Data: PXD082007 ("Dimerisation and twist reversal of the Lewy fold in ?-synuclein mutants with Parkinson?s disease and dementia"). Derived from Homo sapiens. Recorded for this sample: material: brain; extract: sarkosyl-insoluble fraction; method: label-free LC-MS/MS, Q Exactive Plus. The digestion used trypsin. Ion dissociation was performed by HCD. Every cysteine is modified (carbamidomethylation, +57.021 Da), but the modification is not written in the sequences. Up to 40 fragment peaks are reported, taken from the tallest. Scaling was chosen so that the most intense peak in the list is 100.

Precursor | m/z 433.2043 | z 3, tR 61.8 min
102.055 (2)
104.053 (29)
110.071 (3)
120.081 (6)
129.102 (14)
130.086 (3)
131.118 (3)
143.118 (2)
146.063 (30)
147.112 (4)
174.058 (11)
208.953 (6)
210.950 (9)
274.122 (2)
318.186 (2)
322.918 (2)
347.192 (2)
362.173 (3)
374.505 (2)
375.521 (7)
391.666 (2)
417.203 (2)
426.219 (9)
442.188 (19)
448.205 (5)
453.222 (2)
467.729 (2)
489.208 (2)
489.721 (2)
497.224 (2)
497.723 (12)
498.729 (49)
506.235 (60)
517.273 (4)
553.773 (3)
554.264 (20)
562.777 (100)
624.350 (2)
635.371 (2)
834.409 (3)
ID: [+42.0106]-MLCCMRRTK, 99%
Mods: acetylation on the N-terminus; Formula: C50H92N18O14S4; Monoisotopic mass: 1296.5923 Da; Precursor error: -1.0 ppm; Matched intensity: 69%; Cleavages seen: 4 of 8; From protein: Neuromodulin (GAP43, P17677); Residues: 1-9; Organism: Homo sapiens
Peak assignments: 104.053 immonium M; 129.102 y1-H2O; 130.086 y1-NH3; 146.063 a1; 147.112 y1; 174.058 b1; 274.122 int(LC); 375.521 y8+++; 426.219 y6++; 497.723 y7-NH3++; 506.235 y7++; 553.773 y8-H2O++; 554.264 y8-NH3++; 562.777 y8++; 834.409 y6-NH3